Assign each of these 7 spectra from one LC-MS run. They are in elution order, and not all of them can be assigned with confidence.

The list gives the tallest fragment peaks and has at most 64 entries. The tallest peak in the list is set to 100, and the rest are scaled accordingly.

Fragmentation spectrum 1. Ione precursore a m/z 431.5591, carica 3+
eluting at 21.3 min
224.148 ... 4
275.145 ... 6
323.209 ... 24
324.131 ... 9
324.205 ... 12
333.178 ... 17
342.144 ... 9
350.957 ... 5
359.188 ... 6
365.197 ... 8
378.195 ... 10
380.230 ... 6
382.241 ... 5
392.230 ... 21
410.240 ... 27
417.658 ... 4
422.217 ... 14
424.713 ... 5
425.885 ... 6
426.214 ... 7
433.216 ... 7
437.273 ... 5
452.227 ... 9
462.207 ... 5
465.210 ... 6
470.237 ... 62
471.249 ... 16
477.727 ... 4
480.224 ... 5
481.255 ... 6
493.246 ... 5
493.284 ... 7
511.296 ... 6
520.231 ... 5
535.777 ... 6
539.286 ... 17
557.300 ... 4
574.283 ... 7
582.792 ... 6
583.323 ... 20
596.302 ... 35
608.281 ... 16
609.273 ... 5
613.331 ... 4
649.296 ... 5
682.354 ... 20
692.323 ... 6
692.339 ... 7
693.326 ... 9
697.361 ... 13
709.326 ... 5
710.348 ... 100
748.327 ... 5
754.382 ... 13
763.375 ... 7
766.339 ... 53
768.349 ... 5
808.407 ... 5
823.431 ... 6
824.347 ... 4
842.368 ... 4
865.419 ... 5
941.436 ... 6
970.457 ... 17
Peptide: QLVSE[Dehydrated]GNIHADK
Estimated probability: 45%
Runners-up: QLVS[Dehydrated]EGNIHADK 25%
Too few site-determining ions to place the modification firmly.
Identified fragments, assuming the first:
224.148 ... 4 none
275.145 ... 6 none
323.209 ... 24 b3-H2O
324.131 ... 9 internal HAD
324.205 ... 12 none
333.178 ... 17 y3
342.144 ... 9 none
350.957 ... 5 none
359.188 ... 6 none
365.197 ... 8 none
378.195 ... 10 none
380.230 ... 6 none
382.241 ... 5 none
392.230 ... 21 none
410.240 ... 27 b4-H2O
417.658 ... 4 none
422.217 ... 14 internal GNIH
424.713 ... 5 none
425.885 ... 6 precursor-NH3+++
426.214 ... 7 none
433.216 ... 7 y8++
437.273 ... 5 none
452.227 ... 9 y4-H2O
462.207 ... 5 none
465.210 ... 6 none
470.237 ... 62 y4
471.249 ... 16 none
477.727 ... 4 none
480.224 ... 5 none
481.255 ... 6 none
493.246 ... 5 none
493.284 ... 7 none
511.296 ... 6 none
520.231 ... 5 none
535.777 ... 6 none
539.286 ... 17 b5
557.300 ... 4 none
574.283 ... 7 y11-NH3++
582.792 ... 6 none
583.323 ... 20 y5
596.302 ... 35 b6
608.281 ... 16 none
609.273 ... 5 none
613.331 ... 4 none
649.296 ... 5 none
682.354 ... 20 a7
692.323 ... 6 none
692.339 ... 7 b7-H2O
693.326 ... 9 b7-NH3
697.361 ... 13 y6
709.326 ... 5 none
710.348 ... 100 b7
748.327 ... 5 none
754.382 ... 13 y7
763.375 ... 7 none
766.339 ... 53 none
768.349 ... 5 none
808.407 ... 5 none
823.431 ... 6 b8
824.347 ... 4 none
842.368 ... 4 none
865.419 ... 5 y8
941.436 ... 6 none
970.457 ... 17 none

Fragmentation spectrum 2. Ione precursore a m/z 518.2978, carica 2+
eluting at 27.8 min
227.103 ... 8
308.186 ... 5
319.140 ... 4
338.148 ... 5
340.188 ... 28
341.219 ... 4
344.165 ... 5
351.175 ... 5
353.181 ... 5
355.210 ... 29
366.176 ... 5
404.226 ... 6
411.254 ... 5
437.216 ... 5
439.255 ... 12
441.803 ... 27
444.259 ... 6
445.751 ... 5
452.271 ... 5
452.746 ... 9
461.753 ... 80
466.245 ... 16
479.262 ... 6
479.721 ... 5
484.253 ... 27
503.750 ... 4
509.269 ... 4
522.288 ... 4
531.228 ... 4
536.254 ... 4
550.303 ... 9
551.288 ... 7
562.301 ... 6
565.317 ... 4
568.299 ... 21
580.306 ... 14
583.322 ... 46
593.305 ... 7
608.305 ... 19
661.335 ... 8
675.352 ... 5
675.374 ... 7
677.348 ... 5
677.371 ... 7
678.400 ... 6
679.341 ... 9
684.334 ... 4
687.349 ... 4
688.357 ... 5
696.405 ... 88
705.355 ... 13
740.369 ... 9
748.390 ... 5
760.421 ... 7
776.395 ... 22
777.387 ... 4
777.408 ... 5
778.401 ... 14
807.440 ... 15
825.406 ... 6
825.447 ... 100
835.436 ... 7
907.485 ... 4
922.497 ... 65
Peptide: LPELVEHAK
Estimated probability: 99%
Identified fragments:
227.103 ... 8 internal PE
308.186 ... 5 none
319.140 ... 4 none
338.148 ... 5 internal EHA
340.188 ... 28 b3
341.219 ... 4 none
344.165 ... 5 none
351.175 ... 5 none
353.181 ... 5 none
355.210 ... 29 y3
366.176 ... 5 internal VEH
404.226 ... 6 y7-H2O++
411.254 ... 5 none
437.216 ... 5 internal VEHA
439.255 ... 12 internal PELV
441.803 ... 27 none
444.259 ... 6 none
445.751 ... 5 none
452.271 ... 5 none
452.746 ... 9 y8-H2O++
461.753 ... 80 y8++
466.245 ... 16 y4-H2O
479.262 ... 6 internal LVEH
479.721 ... 5 none
484.253 ... 27 y4
503.750 ... 4 none
509.269 ... 4 none
522.288 ... 4 none
531.228 ... 4 none
536.254 ... 4 none
550.303 ... 9 none
551.288 ... 7 none
562.301 ... 6 none
565.317 ... 4 y5-H2O
568.299 ... 21 internal PELVE
580.306 ... 14 none
583.322 ... 46 y5
593.305 ... 7 none
608.305 ... 19 none
661.335 ... 8 none
675.352 ... 5 none
675.374 ... 7 none
677.348 ... 5 none
677.371 ... 7 none
678.400 ... 6 y6-H2O
679.341 ... 9 none
684.334 ... 4 none
687.349 ... 4 none
688.357 ... 5 none
696.405 ... 88 y6
705.355 ... 13 internal PELVEH
740.369 ... 9 none
748.390 ... 5 none
760.421 ... 7 none
776.395 ... 22 none
777.387 ... 4 none
777.408 ... 5 none
778.401 ... 14 none
807.440 ... 15 y7-H2O
825.406 ... 6 none
825.447 ... 100 y7
835.436 ... 7 none
907.485 ... 4 none
922.497 ... 65 y8

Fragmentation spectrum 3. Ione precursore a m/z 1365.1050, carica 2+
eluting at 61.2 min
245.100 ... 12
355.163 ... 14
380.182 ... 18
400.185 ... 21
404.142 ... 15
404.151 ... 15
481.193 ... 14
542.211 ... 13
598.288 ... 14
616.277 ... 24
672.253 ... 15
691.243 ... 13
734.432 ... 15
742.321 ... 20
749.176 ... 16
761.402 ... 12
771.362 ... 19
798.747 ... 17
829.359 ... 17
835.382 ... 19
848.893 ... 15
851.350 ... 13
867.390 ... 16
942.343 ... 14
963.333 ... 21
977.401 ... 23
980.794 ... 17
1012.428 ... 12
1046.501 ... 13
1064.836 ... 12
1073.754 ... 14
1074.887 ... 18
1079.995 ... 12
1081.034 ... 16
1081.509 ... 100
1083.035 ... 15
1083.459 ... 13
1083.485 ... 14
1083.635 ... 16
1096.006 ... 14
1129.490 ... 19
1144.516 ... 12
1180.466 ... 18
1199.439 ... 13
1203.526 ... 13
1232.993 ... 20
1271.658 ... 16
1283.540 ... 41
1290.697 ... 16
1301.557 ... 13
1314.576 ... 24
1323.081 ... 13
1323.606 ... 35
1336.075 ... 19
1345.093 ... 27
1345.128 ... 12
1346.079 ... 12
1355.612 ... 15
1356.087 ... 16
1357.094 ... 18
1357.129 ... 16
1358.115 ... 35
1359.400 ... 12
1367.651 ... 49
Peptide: NEGVAGSPC[Propionamide]GSLMEGTPQISSEESYK as its M+1 isotope
Estimated probability: 40%
Runners-up: NEGVAGSPC[Propionamide]GSLMEGTPQ[Deamidated]ISSEESYK 20%
The extra dalton could be deamidation or an isotope peak.
Identified fragments, assuming the first:
245.100 ... 12 none
355.163 ... 14 none
380.182 ... 18 y3-NH3
400.185 ... 21 b4
404.142 ... 15 none
404.151 ... 15 none
481.193 ... 14 none
542.211 ... 13 none
598.288 ... 14 none
616.277 ... 24 none
672.253 ... 15 none
691.243 ... 13 none
734.432 ... 15 none
742.321 ... 20 y6
749.176 ... 16 none
761.402 ... 12 none
771.362 ... 19 none
798.747 ... 17 none
829.359 ... 17 y7
835.382 ... 19 none
848.893 ... 15 none
851.350 ... 13 none
867.390 ... 16 none
942.343 ... 14 none
963.333 ... 21 none
977.401 ... 23 none
980.794 ... 17 none
1012.428 ... 12 b11-H2O
1046.501 ... 13 none
1064.836 ... 12 none
1073.754 ... 14 none
1074.887 ... 18 none
1079.995 ... 12 none
1081.034 ... 16 none
1081.509 ... 100 none
1083.035 ... 15 none
1083.459 ... 13 none
1083.485 ... 14 none
1083.635 ... 16 none
1096.006 ... 14 none
1129.490 ... 19 y21++
1144.516 ... 12 none
1180.466 ... 18 none
1199.439 ... 13 none
1203.526 ... 13 none
1232.993 ... 20 none
1271.658 ... 16 none
1283.540 ... 41 none
1290.697 ... 16 none
1301.557 ... 13 none
1314.576 ... 24 none
1323.081 ... 13 none
1323.606 ... 35 none
1336.075 ... 19 none
1345.093 ... 27 none
1345.128 ... 12 none
1346.079 ... 12 none
1355.612 ... 15 precursor-H2O++
1356.087 ... 16 precursor-NH3++
1357.094 ... 18 none
1357.129 ... 16 none
1358.115 ... 35 none
1359.400 ... 12 none
1367.651 ... 49 none

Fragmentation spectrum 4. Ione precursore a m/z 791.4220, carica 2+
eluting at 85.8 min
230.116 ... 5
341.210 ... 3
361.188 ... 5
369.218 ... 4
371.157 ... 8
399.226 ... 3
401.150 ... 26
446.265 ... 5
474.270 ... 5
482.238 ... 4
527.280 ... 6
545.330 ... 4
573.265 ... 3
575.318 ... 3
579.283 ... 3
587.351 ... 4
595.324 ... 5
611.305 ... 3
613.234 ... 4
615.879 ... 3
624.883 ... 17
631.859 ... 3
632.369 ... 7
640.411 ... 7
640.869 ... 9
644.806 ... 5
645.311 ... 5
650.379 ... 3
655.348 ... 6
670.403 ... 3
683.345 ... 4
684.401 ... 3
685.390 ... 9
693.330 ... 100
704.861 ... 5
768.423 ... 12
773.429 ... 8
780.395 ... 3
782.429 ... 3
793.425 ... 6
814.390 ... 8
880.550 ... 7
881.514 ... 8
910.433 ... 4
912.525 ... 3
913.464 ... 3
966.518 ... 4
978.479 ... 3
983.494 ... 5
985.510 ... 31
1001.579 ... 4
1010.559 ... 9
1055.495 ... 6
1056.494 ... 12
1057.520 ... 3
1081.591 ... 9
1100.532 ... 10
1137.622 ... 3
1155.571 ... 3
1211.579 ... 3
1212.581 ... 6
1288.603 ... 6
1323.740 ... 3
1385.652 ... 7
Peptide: ADIVQQLLQQGASPN
Estimated probability: 70%
Identified fragments:
230.116 ... 5 y2
341.210 ... 3 none
361.188 ... 5 none
369.218 ... 4 none
371.157 ... 8 y4-NH3
399.226 ... 3 b4
401.150 ... 26 none
446.265 ... 5 none
474.270 ... 5 none
482.238 ... 4 none
527.280 ... 6 b5
545.330 ... 4 none
573.265 ... 3 y6
575.318 ... 3 none
579.283 ... 3 none
587.351 ... 4 none
595.324 ... 5 none
611.305 ... 3 none
613.234 ... 4 none
615.879 ... 3 none
624.883 ... 17 none
631.859 ... 3 none
632.369 ... 7 none
640.411 ... 7 none
640.869 ... 9 none
644.806 ... 5 none
645.311 ... 5 none
650.379 ... 3 none
655.348 ... 6 b6
670.403 ... 3 none
683.345 ... 4 none
684.401 ... 3 none
685.390 ... 9 none
693.330 ... 100 none
704.861 ... 5 none
768.423 ... 12 b7
773.429 ... 8 none
780.395 ... 3 none
782.429 ... 3 none
793.425 ... 6 none
814.390 ... 8 y8
880.550 ... 7 none
881.514 ... 8 b8
910.433 ... 4 none
912.525 ... 3 none
913.464 ... 3 none
966.518 ... 4 none
978.479 ... 3 none
983.494 ... 5 none
985.510 ... 31 none
1001.579 ... 4 none
1010.559 ... 9 none
1055.495 ... 6 none
1056.494 ... 12 none
1057.520 ... 3 none
1081.591 ... 9 none
1100.532 ... 10 none
1137.622 ... 3 b10
1155.571 ... 3 none
1211.579 ... 3 none
1212.581 ... 6 none
1288.603 ... 6 none
1323.740 ... 3 none
1385.652 ... 7 none

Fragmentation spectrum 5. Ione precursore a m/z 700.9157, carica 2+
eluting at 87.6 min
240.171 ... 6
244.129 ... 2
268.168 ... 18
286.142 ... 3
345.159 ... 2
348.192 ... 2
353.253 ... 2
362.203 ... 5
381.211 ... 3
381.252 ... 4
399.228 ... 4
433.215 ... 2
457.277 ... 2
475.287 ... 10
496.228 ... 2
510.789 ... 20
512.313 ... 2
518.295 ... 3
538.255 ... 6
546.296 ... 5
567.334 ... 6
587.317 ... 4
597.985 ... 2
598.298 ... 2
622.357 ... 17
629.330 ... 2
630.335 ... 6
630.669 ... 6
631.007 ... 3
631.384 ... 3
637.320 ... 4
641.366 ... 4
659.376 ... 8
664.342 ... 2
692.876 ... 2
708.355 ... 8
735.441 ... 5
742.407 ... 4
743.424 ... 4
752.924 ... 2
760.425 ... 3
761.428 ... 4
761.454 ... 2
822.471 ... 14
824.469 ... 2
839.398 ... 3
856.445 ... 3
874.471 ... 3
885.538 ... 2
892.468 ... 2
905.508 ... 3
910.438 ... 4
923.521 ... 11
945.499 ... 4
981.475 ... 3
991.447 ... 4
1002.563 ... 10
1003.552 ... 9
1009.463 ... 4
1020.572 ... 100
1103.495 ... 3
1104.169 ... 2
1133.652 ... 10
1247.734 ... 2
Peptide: GILNKNERINTK as its M+1 isotope
Estimated probability: 80%
Runners-up: GILN[Deamidated]KNERINTK 5%
The extra dalton could be deamidation or an isotope peak.
Identified fragments, assuming the first:
240.171 ... 6 none
244.129 ... 2 none
268.168 ... 18 none
286.142 ... 3 none
345.159 ... 2 none
348.192 ... 2 none
353.253 ... 2 none
362.203 ... 5 y3
381.211 ... 3 b4-NH3
381.252 ... 4 none
399.228 ... 4 none
433.215 ... 2 none
457.277 ... 2 y4-H2O
475.287 ... 10 y4
496.228 ... 2 none
510.789 ... 20 none
512.313 ... 2 none
518.295 ... 3 none
538.255 ... 6 none
546.296 ... 5 none
567.334 ... 6 none
587.317 ... 4 none
597.985 ... 2 none
598.298 ... 2 none
622.357 ... 17 b6-H2O
629.330 ... 2 none
630.335 ... 6 none
630.669 ... 6 none
631.007 ... 3 none
631.384 ... 3 y5
637.320 ... 4 none
641.366 ... 4 none
659.376 ... 8 none
664.342 ... 2 none
692.876 ... 2 none
708.355 ... 8 none
735.441 ... 5 none
742.407 ... 4 y6-H2O
743.424 ... 4 none
752.924 ... 2 none
760.425 ... 3 y6
761.428 ... 4 y6 iso1
761.454 ... 2 none
822.471 ... 14 none
824.469 ... 2 none
839.398 ... 3 none
856.445 ... 3 none
874.471 ... 3 y7
885.538 ... 2 none
892.468 ... 2 none
905.508 ... 3 none
910.438 ... 4 none
923.521 ... 11 none
945.499 ... 4 none
981.475 ... 3 none
991.447 ... 4 none
1002.563 ... 10 y8
1003.552 ... 9 none
1009.463 ... 4 none
1020.572 ... 100 none
1103.495 ... 3 none
1104.169 ... 2 none
1133.652 ... 10 none
1247.734 ... 2 none

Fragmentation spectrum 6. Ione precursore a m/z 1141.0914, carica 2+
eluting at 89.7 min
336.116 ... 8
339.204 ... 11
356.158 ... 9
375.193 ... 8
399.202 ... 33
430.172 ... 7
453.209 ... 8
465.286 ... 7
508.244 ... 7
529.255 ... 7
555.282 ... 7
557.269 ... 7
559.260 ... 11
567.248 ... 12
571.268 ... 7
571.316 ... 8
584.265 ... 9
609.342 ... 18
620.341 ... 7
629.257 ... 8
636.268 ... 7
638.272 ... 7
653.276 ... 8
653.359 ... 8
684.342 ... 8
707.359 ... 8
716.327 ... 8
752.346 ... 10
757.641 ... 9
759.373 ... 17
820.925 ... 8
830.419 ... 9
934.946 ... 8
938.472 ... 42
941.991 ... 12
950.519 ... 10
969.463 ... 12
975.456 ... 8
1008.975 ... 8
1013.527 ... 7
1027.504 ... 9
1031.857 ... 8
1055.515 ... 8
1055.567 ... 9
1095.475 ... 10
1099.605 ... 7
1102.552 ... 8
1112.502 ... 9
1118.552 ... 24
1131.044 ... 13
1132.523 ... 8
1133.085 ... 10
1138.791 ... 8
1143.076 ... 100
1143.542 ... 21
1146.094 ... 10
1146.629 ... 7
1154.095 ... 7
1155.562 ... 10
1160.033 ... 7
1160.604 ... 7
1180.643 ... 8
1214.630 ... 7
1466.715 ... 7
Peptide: AQAQPIQ[Deamidated]LTDLYPGMTYTLR
Estimated probability: 50%
Runners-up: AQAQPIQLTDLYPGMTYTLR as its M+1 isotope 15%
The extra dalton could be deamidation or an isotope peak.
Identified fragments, assuming the first:
336.116 ... 8 none
339.204 ... 11 none
356.158 ... 9 none
375.193 ... 8 none
399.202 ... 33 b4
430.172 ... 7 none
453.209 ... 8 none
465.286 ... 7 none
508.244 ... 7 none
529.255 ... 7 none
555.282 ... 7 none
557.269 ... 7 none
559.260 ... 11 none
567.248 ... 12 none
571.268 ... 7 none
571.316 ... 8 none
584.265 ... 9 none
609.342 ... 18 b6
620.341 ... 7 none
629.257 ... 8 none
636.268 ... 7 none
638.272 ... 7 none
653.276 ... 8 none
653.359 ... 8 y5
684.342 ... 8 none
707.359 ... 8 none
716.327 ... 8 none
752.346 ... 10 none
757.641 ... 9 none
759.373 ... 17 none
820.925 ... 8 none
830.419 ... 9 none
934.946 ... 8 none
938.472 ... 42 y8
941.991 ... 12 y16++
950.519 ... 10 none
969.463 ... 12 none
975.456 ... 8 none
1008.975 ... 8 none
1013.527 ... 7 none
1027.504 ... 9 none
1031.857 ... 8 none
1055.515 ... 8 none
1055.567 ... 9 none
1095.475 ... 10 none
1099.605 ... 7 none
1102.552 ... 8 none
1112.502 ... 9 none
1118.552 ... 24 none
1131.044 ... 13 none
1132.523 ... 8 none
1133.085 ... 10 none
1138.791 ... 8 none
1143.076 ... 100 none
1143.542 ... 21 none
1146.094 ... 10 none
1146.629 ... 7 none
1154.095 ... 7 none
1155.562 ... 10 none
1160.033 ... 7 none
1160.604 ... 7 none
1180.643 ... 8 b11
1214.630 ... 7 y10
1466.715 ... 7 none

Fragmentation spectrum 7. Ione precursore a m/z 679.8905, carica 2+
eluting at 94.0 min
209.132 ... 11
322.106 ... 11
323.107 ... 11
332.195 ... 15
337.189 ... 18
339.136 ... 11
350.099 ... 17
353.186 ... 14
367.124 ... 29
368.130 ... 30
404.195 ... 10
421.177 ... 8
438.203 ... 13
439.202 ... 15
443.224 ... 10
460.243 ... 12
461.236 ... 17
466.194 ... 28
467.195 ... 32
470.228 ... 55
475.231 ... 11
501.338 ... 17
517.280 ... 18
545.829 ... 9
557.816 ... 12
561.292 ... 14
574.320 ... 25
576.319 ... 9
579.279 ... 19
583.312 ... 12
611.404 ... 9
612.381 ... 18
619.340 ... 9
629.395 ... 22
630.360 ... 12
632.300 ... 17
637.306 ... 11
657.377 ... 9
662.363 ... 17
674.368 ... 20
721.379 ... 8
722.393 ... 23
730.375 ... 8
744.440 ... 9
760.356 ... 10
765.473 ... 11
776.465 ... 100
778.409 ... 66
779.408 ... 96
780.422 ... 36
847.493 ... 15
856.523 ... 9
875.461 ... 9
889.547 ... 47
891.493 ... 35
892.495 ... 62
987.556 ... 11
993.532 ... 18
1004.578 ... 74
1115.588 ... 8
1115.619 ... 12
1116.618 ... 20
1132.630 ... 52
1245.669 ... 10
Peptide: unassigned

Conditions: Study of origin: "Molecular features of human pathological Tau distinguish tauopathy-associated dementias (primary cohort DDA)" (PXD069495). The origin of the sample is Homo sapiens. Cortex homogenised, sarkosyl-insoluble fraction isolated by ultracentrifugation, FASP trypsin digestion with acrylamide alkylation, C18 desalting; nanoElute C18 90 min gradient on timsTOF Pro in DDA-PASEF mode. Recorded for this sample: material: cerebral cortex; clinical group: chronic traumatic encephalopathy; extract: sarkosyl-insoluble fraction. Digestion: trypsin. The spectra were recorded on timsTOF Pro.